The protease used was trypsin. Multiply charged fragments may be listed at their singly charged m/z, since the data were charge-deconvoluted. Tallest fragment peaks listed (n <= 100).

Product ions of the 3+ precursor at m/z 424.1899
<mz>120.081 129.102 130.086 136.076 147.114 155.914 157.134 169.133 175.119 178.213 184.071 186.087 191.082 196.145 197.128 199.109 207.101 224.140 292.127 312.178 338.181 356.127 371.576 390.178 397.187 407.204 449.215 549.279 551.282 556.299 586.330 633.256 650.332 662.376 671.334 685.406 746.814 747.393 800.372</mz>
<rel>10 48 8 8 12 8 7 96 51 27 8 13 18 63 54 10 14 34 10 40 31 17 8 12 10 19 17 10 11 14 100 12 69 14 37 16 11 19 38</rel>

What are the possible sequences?
EPM[Oxidation]PEDMLHR [very strong]

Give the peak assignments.
175.119: y(1), 312.178: y(2), 800.372: y(6), 671.334: y(5), 356.127: b(3)-H2O, 449.215: y(7)++, 556.299: y(4), 199.109: a(2)

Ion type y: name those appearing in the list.
y1, y2, y4, y5, y6 and y7.